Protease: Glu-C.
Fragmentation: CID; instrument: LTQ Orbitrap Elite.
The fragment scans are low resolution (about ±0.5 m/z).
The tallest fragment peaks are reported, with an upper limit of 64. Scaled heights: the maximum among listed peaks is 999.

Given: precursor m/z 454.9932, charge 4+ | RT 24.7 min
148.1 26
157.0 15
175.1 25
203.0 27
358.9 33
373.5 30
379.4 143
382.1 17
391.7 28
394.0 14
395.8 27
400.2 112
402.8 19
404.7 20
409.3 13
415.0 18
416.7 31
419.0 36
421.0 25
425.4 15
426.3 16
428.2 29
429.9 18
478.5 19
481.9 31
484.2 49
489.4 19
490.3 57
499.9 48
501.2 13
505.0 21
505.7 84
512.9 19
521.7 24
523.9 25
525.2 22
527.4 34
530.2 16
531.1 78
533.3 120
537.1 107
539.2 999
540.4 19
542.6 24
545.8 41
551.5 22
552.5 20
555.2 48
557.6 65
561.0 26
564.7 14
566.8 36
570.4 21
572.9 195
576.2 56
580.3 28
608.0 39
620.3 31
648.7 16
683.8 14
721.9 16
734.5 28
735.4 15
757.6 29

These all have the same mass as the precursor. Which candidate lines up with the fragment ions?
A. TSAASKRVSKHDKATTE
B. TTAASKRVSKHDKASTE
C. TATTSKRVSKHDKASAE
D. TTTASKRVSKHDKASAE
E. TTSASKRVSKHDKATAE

D, TTTASKRVSKHDKASAE.

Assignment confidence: high
Annotation: 539.2 is y15^3+; 572.9 is y16^3+; 379.4 is y7^2+; 533.3 is y15-H2O^3+; 400.2 is b11^3+; 505.7 is y14^3+ or y5; 531.1 is b10^2+; 620.3 is y6